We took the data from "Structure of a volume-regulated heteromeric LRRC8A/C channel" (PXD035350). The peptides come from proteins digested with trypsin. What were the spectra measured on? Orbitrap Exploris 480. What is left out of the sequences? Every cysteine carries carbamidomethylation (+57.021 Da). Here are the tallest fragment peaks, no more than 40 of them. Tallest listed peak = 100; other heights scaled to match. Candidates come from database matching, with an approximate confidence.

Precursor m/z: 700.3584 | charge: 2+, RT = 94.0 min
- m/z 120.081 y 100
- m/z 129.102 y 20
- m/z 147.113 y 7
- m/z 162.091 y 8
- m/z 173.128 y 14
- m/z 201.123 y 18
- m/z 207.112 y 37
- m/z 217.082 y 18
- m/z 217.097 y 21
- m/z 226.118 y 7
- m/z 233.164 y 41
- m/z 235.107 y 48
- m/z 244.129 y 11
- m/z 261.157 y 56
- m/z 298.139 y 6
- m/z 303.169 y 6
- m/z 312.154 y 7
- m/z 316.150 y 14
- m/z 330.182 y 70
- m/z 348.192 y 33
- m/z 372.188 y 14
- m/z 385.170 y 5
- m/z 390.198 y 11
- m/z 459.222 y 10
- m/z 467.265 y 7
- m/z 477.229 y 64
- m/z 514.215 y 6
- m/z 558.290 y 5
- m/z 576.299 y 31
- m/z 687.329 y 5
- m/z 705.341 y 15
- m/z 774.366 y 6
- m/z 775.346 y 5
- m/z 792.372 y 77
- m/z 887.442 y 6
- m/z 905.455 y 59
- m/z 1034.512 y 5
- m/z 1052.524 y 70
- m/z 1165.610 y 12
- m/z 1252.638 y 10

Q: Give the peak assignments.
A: 147.113 (y1 +K), 261.157 (y2 +N), 390.198 (y3 +E), 477.229 (y4 +S), 576.299 (y5 +V), 705.341 (y6 +E), 792.372 (y7 +S), 905.455 (y8 +L), 1052.524 (y9 +F), 1165.610 (y10 +I), 1252.638 (y11 +S), 235.107 (b2 +FS), 348.192 (b3 +I), 129.102 (y1-H2O), 244.129 (y2-NH3), 372.188 (y3-H2O), 459.222 (y4-H2O), 558.290 (y5-H2O), 687.329 (y6-H2O), 774.366 (y7-H2O), 775.346 (y7-NH3), 887.442 (y8-H2O), 1034.512 (y9-H2O), 217.097 (b2-H2O), 330.182 (b3-H2O), 207.112 (a2), 173.128 (int SI-CO), 201.123 (int SI), 217.082 (int SE), 298.139 (int SEV-H2O), 316.150 (int SEV), 120.081 (Imm-F)

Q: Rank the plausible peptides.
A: {"FSIFLSEVSENK": 0.99}

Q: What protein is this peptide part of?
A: Volume-regulated anion channel subunit LRRC8B (LRRC8B, Q6P9F7, Homo sapiens), residues 384 to 395; it is shared, with other genes numbering 1.